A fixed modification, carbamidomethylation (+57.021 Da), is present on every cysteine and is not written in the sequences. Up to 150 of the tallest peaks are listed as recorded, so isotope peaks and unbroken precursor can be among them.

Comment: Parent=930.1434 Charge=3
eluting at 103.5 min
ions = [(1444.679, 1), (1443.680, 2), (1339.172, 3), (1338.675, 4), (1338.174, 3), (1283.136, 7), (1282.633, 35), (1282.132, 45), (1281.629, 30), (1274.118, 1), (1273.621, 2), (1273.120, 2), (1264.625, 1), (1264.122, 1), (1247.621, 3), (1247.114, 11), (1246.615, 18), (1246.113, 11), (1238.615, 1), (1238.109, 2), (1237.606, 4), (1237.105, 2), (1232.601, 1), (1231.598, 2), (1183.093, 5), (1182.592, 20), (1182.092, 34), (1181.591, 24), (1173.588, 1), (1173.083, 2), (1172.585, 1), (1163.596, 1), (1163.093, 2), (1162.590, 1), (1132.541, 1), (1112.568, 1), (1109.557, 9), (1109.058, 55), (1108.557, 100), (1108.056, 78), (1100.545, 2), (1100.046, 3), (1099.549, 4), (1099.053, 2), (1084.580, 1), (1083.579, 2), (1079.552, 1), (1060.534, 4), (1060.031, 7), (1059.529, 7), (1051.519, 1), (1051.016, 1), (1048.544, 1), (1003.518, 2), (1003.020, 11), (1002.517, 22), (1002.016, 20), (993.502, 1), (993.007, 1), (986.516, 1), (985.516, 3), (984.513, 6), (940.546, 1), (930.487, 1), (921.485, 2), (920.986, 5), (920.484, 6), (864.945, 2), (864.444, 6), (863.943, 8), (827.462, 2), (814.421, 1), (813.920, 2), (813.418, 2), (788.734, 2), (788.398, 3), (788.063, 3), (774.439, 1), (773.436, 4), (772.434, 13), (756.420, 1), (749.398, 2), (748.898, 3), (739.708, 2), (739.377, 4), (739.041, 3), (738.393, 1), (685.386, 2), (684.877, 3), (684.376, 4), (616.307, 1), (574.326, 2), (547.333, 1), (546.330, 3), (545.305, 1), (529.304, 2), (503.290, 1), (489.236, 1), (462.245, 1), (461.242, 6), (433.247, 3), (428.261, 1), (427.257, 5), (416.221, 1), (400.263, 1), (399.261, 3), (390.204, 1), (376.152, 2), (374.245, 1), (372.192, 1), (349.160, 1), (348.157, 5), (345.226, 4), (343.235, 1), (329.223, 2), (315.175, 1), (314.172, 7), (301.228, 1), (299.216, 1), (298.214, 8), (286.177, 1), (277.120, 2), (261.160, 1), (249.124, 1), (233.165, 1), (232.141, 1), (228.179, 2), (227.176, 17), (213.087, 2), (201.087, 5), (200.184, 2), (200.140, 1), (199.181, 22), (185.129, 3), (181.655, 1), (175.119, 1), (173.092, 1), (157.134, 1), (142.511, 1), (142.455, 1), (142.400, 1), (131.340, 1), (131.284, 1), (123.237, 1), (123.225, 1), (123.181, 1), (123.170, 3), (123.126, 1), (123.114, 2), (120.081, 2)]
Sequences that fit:
1. ILAEFPDYLTEEQRVPDNLAELGR 99%
Calculated monoisotopic mass: 2787.4079 Da
Error: +0.2 ppm
Matched intensity: 92%
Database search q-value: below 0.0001
Protein: Isocitrate dehydrogenase [NADP] 2 (icd-2, O53611)
Position in protein: 50-73
Species: Mycobacterium tuberculosis
Measured neutral mass: 2787.408 Da
Order taken from the database: Q13-R14, P16-D17, N18-L19, A20-E21
Fragment annotation: 120.081 -> imm. F; 157.134 -> int LA-CO; 173.092 -> int AE-CO; 175.119 -> y1; 185.129 -> int LA; 199.181 -> a2; 200.184 -> a2 M+1; 201.087 -> int AE; 213.087 -> int PD; 227.176 -> b2; 228.179 -> b2 M+1; 232.141 -> y2; 249.124 -> int EF-CO; 277.120 -> int EF; 298.214 -> b3; 299.216 -> b3 M+1; 314.172 -> int LAE; 315.175 -> int LAE M+1; 345.226 -> y3; 348.157 -> int AEF; 349.160 -> int AEF M+1; 376.152 -> int PDY; 399.261 -> a4; 400.263 -> a4 M+1; 427.257 -> b4; 428.261 -> b4 M+1; 461.242 -> int LAEF; 462.245 -> int LAEF M+1; 489.236 -> int PDYL; 545.305 -> y5; 546.330 -> a5; 547.333 -> a5 M+1; 574.326 -> b5; 684.376 -> y12++; 684.877 -> y12++ M+1; 748.898 -> y13++; 749.398 -> y13++ M+1; 772.434 -> y7; 773.436 -> y7 M+1; 774.439 -> y7 M+2; 813.418 -> y14++; 813.920 -> y14++ M+1; 814.421 -> y14++ M+2; 863.943 -> y15++; 864.444 -> y15++ M+1; 864.945 -> y15++ M+2; 920.484 -> y16++; 920.986 -> y16++ M+1; 921.485 -> y16++ M+2; 984.513 -> y9; 985.516 -> y9 M+1; 986.516 -> y9 M+2; 993.007 -> y17-H2O++; 993.502 -> y17-H2O++ M+1; 1002.016 -> y17++; 1002.517 -> y17++ M+1; 1003.020 -> y17++ M+2; 1003.518 -> y17++ M+3; 1051.016 -> y18-NH3++; 1051.519 -> y18-NH3++ M+1; 1059.529 -> y18++; 1060.031 -> y18++ M+1; 1060.534 -> y18++ M+2; 1083.579 -> y10; 1084.580 -> y10 M+1; 1099.053 -> y19-H2O++; 1099.549 -> y19-NH3++; 1100.046 -> y19-NH3++ M+1; 1100.545 -> y19-NH3++ M+2; 1108.056 -> y19++; 1108.557 -> y19++ M+1; 1109.058 -> y19++ M+2; 1109.557 -> y19++ M+3; 1172.585 -> y20-H2O++; 1173.083 -> y20-NH3++; 1173.588 -> y20-NH3++ M+1; 1181.591 -> y20++; 1182.092 -> y20++ M+1; 1182.592 -> y20++ M+2; 1183.093 -> y20++ M+3; 1237.105 -> y21-H2O++; 1237.606 -> y21-H2O++ M+1; 1238.109 -> y21-H2O++ M+2; 1238.615 -> y21-H2O++ M+3; 1246.113 -> y21++; 1246.615 -> y21++ M+1; 1247.114 -> y21++ M+2; 1247.621 -> y21++ M+3; 1273.120 -> y22-NH3++; 1273.621 -> y22-NH3++ M+1; 1274.118 -> y22-NH3++ M+2; 1281.629 -> y22++; 1282.132 -> y22++ M+1; 1282.633 -> y22++ M+2; 1283.136 -> y22++ M+3; 1338.174 -> y23++; 1338.675 -> y23++ M+1; 1339.172 -> y23++ M+2

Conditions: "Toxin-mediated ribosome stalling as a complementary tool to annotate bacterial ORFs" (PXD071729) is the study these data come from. Taxon: Mycobacterium tuberculosis H37Rv. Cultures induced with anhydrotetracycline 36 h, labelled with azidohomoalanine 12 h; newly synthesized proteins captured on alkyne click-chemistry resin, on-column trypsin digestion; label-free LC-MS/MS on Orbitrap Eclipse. Protease: trypsin. Mass spectrometer used: Orbitrap Eclipse.